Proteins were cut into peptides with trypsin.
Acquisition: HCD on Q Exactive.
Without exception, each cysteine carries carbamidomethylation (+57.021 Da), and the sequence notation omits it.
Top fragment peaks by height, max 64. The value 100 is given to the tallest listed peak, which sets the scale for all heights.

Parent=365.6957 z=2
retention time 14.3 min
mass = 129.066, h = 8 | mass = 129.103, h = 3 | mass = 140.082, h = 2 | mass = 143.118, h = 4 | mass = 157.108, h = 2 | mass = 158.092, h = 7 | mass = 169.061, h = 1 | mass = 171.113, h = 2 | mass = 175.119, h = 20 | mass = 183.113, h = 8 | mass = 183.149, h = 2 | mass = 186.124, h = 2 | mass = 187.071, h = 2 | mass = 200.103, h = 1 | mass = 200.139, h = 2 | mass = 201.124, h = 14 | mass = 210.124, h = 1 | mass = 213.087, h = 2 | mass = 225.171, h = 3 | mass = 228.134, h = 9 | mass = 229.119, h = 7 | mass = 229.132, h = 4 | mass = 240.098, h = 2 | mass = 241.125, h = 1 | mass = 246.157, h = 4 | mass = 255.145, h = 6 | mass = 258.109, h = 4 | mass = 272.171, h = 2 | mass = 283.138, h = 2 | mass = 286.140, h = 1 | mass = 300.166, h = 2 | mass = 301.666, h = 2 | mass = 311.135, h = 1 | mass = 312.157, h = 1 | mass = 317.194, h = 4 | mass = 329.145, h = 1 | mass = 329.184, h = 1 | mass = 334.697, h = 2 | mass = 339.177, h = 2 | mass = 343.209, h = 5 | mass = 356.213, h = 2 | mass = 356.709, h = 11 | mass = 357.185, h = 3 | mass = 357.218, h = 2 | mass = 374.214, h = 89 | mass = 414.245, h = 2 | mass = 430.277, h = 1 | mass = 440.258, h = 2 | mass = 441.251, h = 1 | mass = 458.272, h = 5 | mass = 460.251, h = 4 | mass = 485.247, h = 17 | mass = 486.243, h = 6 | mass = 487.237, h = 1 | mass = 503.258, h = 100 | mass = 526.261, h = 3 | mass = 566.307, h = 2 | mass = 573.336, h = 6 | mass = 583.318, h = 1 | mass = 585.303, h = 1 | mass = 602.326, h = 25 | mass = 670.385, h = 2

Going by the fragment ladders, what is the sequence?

Precursor at m/z 365.6957 and 2+, hence neutral mass 729.377 Da.

Reading from the C-terminal end, the y series starts at water plus a proton (19.018):
y1 175.119: +156.101 = R
y2 246.157: +71.038 = A
y3 317.194: +71.037 = A
y4 374.214: +57.020 = G
y5 503.258: +129.044 = E
y6 602.326: +99.068 = V
From the final y ion to the whole peptide (MH+): 128.06 = a gap (could be Q, or A + G, in either order)

b series, read from the N-terminus, beginning at a proton (1.007):
b? 129.066: +128.059 = a gap (could be Q, or A + G, in either order)
b? 228.134: +99.068 = V

So far the sequence reads [128.059]VEGAAR, with masses in place of the unread parts.

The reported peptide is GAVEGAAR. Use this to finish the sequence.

GA accounts for the 128.059 gap (calc. 128.059).
The whole peptide comes to 729.377 Da, against 729.377 measured.

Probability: 99%
Ions assigned:
mz,ion
129.07,b2
143.12,internal AV-CO
157.11,y1-H2O
158.09,y1-NH3
169.06,internal EG-H2O
171.11,internal AV
175.12,y1
187.07,internal EG
200.10,internal GAA
200.14,a3
201.12,internal VE-CO
210.12,b3-H2O
228.13,b3
229.12,internal VE
229.13,y2-NH3
240.10,internal EGA-H2O
246.16,y2
258.11,internal EGA
286.14,internal VEG
300.17,y3-NH3
301.67,y6++
317.19,y3
329.15,internal EGAA
357.19,precursor-NH3++
374.21,y4
485.25,y5-H2O
503.26,y5
585.30,y6-NH3
602.33,y6